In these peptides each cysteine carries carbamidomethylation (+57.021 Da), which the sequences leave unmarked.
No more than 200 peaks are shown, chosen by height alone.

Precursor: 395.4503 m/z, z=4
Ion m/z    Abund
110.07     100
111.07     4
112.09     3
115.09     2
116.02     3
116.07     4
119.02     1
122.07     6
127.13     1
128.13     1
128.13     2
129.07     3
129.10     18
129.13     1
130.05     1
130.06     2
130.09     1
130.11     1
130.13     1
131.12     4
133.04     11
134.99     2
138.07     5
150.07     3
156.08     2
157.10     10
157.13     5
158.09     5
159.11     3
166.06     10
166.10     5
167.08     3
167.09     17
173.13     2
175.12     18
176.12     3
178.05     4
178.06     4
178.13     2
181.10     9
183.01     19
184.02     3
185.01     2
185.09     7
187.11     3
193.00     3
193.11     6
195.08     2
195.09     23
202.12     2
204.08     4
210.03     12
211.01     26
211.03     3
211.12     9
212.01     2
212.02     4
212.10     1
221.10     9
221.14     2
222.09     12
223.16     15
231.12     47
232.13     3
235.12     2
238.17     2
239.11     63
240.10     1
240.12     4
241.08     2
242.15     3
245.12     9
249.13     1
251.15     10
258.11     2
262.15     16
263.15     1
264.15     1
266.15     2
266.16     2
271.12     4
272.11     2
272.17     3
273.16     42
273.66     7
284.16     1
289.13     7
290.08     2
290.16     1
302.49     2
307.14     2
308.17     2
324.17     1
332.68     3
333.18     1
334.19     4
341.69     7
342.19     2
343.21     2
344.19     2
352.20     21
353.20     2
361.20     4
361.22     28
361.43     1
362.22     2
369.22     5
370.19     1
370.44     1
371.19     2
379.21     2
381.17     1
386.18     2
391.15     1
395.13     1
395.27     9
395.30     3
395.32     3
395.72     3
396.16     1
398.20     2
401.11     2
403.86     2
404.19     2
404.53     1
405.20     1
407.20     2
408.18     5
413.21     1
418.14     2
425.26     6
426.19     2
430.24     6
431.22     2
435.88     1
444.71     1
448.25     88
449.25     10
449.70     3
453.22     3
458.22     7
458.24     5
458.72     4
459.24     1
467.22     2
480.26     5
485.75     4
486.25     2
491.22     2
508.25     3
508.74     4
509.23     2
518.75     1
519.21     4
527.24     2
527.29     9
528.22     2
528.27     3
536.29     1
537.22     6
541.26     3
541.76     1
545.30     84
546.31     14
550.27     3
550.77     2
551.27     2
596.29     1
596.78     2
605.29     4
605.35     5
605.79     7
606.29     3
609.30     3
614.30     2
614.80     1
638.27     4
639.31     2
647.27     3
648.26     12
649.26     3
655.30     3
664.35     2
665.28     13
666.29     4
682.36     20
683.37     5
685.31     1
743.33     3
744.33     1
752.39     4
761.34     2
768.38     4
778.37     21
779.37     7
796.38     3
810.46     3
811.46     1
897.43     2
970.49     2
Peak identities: y1 +R (175.12), y2 +S (262.15), y3 +V (361.22), y4 +S (448.25), y5 +P (545.30), y5++ (273.16), y6 +H (682.36), y6++ (341.69), y7 +K (810.46), y8 +C (970.49), y8++ (485.75), y8+++ (324.17), y9++ +E (550.27), y10++ +Q (614.30), y12++++ +HI (370.19), b2 +TH (239.11), b3 +I (352.20), b4 +Q (480.26), b5 +E (609.30), b7 +CK (897.43), y1-NH3 (158.09), y2-NH3 (245.12), y3-H2O (343.21), y3-NH3 (344.19), y4-H2O (430.24), y4-NH3 (431.22), y5-H2O (527.29), y5-NH3 (528.27), y5-H2O++ (264.15), y6-H2O (664.35), y6-H2O++ (332.68), y9-H2O++ (541.26), y10-H2O++ (605.29), y10-NH3++ (605.79), b2-H2O (221.10), b3-H2O (334.19), b8-H2O++ (508.74), b8-NH3++ (509.23), a2 (211.12), PS-CO internal (157.10), SV-CO internal (159.11), PS-H2O internal (167.08), PS internal (185.09), SV internal (187.11), HI-CO internal (223.16), HP internal (235.12), KH-CO internal (238.17), QE-H2O internal (240.10), IQ internal (242.15), HI internal (251.15), QE internal (258.11), PSV-H2O internal (266.15), KH internal (266.16), PSV internal (284.16), CK internal (289.13), EC internal (290.08), IQE internal (371.19), HIQ internal (379.21), QEC internal (418.14), CKH internal (426.19), HIQE internal (508.25), imm(H) (110.07), imm(R-NH3) (112.09), imm(C(cam)) (133.04), imm(H) isotope (111.07), b2 isotope (240.12), y2 isotope (263.15), y5++ isotope (273.66), y6-H2O++ isotope (333.18), y6++ isotope (342.19), b3 isotope (353.20), y3 isotope (362.22), y12++++ isotope (370.44), y4 isotope (449.25), y8++ isotope (486.25), y9-H2O++ isotope (541.76), y5 isotope (546.31), y9++ isotope (550.77), y10-NH3++ isotope (606.29), y10++ isotope (614.80), y6 isotope (683.37), y7 isotope (811.46)
Peptide call: THIQECKHPSVSR, 0.99
Calculated mass: 1577.7733 Da
Precursor error: -0.7 ppm
Matched intensity: 59%
Bonds covered: 12 of 12
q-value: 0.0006
Protein's organism: Mus musculus
Precursor neutral mass: 1577.772 Da
Residues the ladder does not order: none

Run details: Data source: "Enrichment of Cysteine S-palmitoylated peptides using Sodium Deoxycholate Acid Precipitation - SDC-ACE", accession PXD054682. Organisms in this study: Acyrthosiphon pisum and Mus musculus. Proteins were cut into peptides with trypsin. Fragment ions were generated by HCD.